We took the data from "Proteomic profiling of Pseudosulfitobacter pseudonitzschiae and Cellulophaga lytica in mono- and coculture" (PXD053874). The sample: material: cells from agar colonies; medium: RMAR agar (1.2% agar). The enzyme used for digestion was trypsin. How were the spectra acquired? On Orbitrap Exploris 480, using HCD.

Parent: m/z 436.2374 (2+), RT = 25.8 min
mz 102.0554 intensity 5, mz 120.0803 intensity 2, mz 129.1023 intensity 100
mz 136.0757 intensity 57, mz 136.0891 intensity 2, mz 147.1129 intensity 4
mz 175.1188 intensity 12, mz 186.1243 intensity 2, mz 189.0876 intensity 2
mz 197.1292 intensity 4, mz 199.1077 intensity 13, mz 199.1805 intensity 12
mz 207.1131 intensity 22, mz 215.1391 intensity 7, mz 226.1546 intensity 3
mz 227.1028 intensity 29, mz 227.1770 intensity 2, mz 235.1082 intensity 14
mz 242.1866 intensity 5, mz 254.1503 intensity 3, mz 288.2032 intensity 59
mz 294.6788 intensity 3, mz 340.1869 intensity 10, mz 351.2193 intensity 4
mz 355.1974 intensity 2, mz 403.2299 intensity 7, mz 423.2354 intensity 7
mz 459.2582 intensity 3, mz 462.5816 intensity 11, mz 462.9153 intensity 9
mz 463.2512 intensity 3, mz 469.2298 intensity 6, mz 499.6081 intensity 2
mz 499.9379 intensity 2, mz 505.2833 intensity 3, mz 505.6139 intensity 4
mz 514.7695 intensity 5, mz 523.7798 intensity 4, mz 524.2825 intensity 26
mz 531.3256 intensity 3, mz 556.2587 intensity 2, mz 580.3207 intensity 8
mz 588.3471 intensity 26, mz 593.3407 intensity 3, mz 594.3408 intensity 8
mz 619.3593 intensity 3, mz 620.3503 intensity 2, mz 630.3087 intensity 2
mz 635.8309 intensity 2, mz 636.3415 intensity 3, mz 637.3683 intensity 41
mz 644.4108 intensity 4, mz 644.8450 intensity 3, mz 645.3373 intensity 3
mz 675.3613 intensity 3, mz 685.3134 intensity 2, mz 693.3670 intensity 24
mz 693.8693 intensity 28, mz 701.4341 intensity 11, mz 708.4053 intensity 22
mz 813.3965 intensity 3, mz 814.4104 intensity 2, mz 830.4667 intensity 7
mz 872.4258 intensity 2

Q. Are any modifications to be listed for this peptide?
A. No.

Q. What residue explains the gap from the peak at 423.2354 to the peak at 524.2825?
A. The spacing of 101.0471 matches threonine (T), whose residue mass is 101.0477.

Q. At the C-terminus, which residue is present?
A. R, that is, arginine.

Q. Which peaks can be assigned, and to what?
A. 175.1188 = y1; 423.2354 = y3; 524.2825 = y4; 637.3683 = y5; 708.4053 = y6; 235.1082 = b2; 619.3593 = y5-H2O; 207.1131 = a2; 120.0803 = immonium F; 136.0757 = immonium Y

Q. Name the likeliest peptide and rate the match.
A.
1. YALTTFR - firm
Probably co-isolated: IIKPEIESELGKDIR, charge 4, m/z 435.75; its peaks: 227.1770 = b2; 288.2032 = y2; 403.2299 = y3; 531.3256 = y4; 588.3471 = y5; 701.4341 = y6